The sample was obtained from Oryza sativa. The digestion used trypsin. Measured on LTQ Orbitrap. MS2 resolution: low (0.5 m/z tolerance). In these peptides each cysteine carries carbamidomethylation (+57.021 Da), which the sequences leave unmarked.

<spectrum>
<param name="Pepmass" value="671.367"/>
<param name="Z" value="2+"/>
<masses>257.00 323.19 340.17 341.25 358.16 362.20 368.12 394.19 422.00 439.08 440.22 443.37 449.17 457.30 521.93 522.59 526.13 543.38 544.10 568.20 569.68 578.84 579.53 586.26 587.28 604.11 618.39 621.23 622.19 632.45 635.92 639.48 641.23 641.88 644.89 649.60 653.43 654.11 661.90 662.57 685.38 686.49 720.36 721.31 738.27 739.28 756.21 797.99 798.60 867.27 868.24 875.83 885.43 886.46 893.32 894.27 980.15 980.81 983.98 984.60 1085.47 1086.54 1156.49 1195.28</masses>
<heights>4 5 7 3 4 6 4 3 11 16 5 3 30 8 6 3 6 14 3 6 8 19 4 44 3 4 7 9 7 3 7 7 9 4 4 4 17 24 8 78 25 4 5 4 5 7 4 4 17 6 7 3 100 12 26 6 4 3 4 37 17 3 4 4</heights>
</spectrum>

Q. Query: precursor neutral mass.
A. 1340.719 Da, where the mass equals 2 times (m/z − 1.00728).

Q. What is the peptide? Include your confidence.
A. ANATVSIVHSNTK
Assignment confidence: 99%

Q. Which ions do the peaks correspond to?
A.
m/z 362.20: y3
m/z 449.17: y4
m/z 586.26: y5
m/z 685.38: y6
m/z 798.60: y7
m/z 885.43: y8
m/z 443.37: y8^2
m/z 984.60: y9
m/z 1085.47: y10
m/z 543.38: y10^2
m/z 1156.49: y11
m/z 578.84: y11^2
m/z 635.92: y12^2
m/z 257.00: b3
m/z 358.16: b4
m/z 457.30: b5
m/z 544.10: b6
m/z 893.32: b9
m/z 568.20: y5-H2O
m/z 340.17: b4-H2O
m/z 439.08: b5-H2O
m/z 526.13: b6-H2O
m/z 738.27: b8-H2O
m/z 739.28: b8-NH3
m/z 662.57: precursor-H2O^2
m/z 587.28: y5 13C
m/z 686.49: y6 13C
m/z 886.46: y8 13C
m/z 894.27: b9 13C
m/z 1086.54: y10 13C

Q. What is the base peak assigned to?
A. Peak at m/z 885.43, assigned y8: the last 8 residues (SIVHSNTK), charge 1+.